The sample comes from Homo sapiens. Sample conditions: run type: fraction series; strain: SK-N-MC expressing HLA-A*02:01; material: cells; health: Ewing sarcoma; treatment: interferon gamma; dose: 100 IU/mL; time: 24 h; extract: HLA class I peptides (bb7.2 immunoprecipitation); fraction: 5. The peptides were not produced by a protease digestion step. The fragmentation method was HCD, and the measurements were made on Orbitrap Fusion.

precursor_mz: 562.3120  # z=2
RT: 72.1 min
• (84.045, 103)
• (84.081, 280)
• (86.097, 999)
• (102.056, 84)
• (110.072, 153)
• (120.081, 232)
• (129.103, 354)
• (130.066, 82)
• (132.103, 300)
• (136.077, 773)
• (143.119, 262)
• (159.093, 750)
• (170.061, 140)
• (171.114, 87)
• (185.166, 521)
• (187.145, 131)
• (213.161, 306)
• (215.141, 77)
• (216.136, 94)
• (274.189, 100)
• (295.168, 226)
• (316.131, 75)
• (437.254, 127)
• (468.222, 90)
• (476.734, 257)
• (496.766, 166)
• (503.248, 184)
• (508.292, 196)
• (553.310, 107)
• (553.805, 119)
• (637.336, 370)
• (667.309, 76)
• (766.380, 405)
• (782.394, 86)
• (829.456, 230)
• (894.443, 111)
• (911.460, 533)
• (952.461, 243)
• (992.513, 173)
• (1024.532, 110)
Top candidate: VIPRSFEYL
Match probability: 35%
Other candidates: VLSKWTNYI - 25%; other - 40%
More than one sequence is compatible with the scan.
Measured neutral mass: 1122.609 Da
Fragment ions, assuming the first:
• (84.045, 103) "E-H2O immonium"
• (84.081, 280) "?"
• (86.097, 999) "L/I immonium"
• (102.056, 84) "E immonium"
• (110.072, 153) "?"
• (120.081, 232) "F immonium"
• (129.103, 354) "?"
• (130.066, 82) "?"
• (132.103, 300) "y1"
• (136.077, 773) "Y immonium"
• (143.119, 262) "?"
• (159.093, 750) "?"
• (170.061, 140) "?"
• (171.114, 87) "?"
• (185.166, 521) "a2"
• (187.145, 131) "?"
• (213.161, 306) "b2"
• (215.141, 77) "?"
• (216.136, 94) "?"
• (274.189, 100) "?"
• (295.168, 226) "y2"
• (316.131, 75) "?"
• (437.254, 127) "?"
• (468.222, 90) "?"
• (476.734, 257) "?"
• (496.766, 166) "b8++"
• (503.248, 184) "?"
• (508.292, 196) "?"
• (553.310, 107) "precursor-H2O++"
• (553.805, 119) "precursor-NH3++"
• (637.336, 370) "?"
• (667.309, 76) "?"
• (766.380, 405) "?"
• (782.394, 86) "?"
• (829.456, 230) "b7"
• (894.443, 111) "y7-NH3"
• (911.460, 533) "y7"
• (952.461, 243) "?"
• (992.513, 173) "b8"
• (1024.532, 110) "y8"
Looks chimeric with: GLWEEAYRV (2+), giving b2 171.114, y2 274.189, y3 437.254, y4 508.292, y5 637.336, y6 766.380, y7 952.461